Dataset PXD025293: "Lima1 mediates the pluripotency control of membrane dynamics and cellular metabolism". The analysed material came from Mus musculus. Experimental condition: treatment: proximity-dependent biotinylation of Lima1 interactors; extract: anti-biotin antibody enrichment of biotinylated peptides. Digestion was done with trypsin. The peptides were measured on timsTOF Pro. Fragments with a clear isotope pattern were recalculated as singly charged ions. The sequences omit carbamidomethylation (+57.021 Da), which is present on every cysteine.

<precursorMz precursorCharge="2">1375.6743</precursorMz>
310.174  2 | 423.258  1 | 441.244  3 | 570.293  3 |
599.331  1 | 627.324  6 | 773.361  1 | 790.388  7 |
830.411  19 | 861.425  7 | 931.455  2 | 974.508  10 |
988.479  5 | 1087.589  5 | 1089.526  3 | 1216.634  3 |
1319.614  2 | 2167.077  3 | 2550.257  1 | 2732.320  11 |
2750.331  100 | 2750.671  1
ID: AQQLWYAIIESQTETGTPYM[+15.9949]LYK
ID confidence: 0.99
Calculated mass: 2749.3309 Da
Mass error: +1.1 ppm
Cleavages seen: 15 of 22
Protein: Ribonucleoside-diphosphate reductase large subunit (Rrm1, P07742)
Residues whose order the peaks leave open: A1-L4, S11-Q12, T13-E14, P18-Y19, Y22-K23
Fragment matches:
m/z 310.174: y_2+ +YK
m/z 423.258: y_3+ +L
m/z 570.293: y_4+ +M[+15.9949]
m/z 830.411: y_6+ +PY
m/z 931.455: y_7+ +T
m/z 988.479: y_8+ +G
m/z 1089.526: y_9+ +T
m/z 1319.614: y_11+ +TE
m/z 441.244: b_4+
m/z 627.324: b_5+ +W
m/z 790.388: b_6+ +Y
m/z 861.425: b_7+ +A
m/z 974.508: b_8+ +I
m/z 1087.589: b_9+ +I
m/z 1216.634: b_10+ +E
m/z 773.361: b_6-NH3+
m/z 599.331: a_5+
m/z 2750.331: parent+